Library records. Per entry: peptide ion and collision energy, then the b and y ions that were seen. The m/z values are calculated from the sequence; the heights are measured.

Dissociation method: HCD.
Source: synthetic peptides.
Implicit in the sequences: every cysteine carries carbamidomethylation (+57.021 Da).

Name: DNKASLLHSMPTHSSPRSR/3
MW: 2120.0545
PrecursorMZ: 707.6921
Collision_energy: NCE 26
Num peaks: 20
175.119 72 y1
230.077 39 b2
358.172 82 b3
429.209 195 b4
483.754 28 b9 2+
512.768 130 y9 2+
516.241 75 b5
578.288 105 y10 2+
621.804 330 y11 2+
629.325 70 b6
689.369 34 y6
690.333 781 y12 2+
742.409 87 b7
746.875 561 y13 2+
803.418 246 y14 2+
846.934 829 y15 2+
879.468 57 b8
882.452 999 y16 2+
946.500 128 y17 2+
1097.541 34 b10

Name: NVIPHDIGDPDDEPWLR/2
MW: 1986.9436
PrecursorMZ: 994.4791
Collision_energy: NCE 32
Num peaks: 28
175.119 103 y1
214.119 635 b2
288.203 12 y2
327.203 145 b3
424.255 11 b4
474.282 8 y3
561.314 17 b5
571.335 277 y4
676.341 44 b6
700.378 345 y5
782.855 259 y13 2+
789.425 25 b7
815.405 173 y6
831.381 647 y14 2+
887.923 57 y15 2+
930.432 18 y7
937.458 8 y16 2+
961.474 42 b9
1027.484 999 y8
1142.511 53 y9
1173.553 7 b11
1199.533 240 y10
1288.580 10 b12
1312.617 166 y11
1417.623 9 b13
1427.644 216 y12
1564.703 40 y13
1661.755 310 y14

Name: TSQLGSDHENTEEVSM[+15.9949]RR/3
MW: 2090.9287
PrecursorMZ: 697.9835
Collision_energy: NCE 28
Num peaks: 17
175.119 8 y1
189.087 70 b2
317.146 135 b3
332.682 21 y5 2+
430.230 74 b4
487.251 13 b5
569.269 21 y9 2+
633.791 35 y10 2+
689.310 25 b7
702.320 173 y11 2+
759.834 75 y12 2+
803.350 145 y13 2+
831.860 999 y14 2+
888.402 503 y15 2+
952.432 140 y16 2+
959.416 8 b17 2+
995.948 15 y17 2+

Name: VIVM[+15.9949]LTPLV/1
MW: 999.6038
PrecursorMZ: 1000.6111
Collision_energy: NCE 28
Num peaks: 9
213.160 115 b2
312.228 238 b3
328.223 412 y3
429.271 298 y4
459.264 650 b4
572.348 571 b5
673.395 999 b6
770.448 126 b7
883.532 90 b8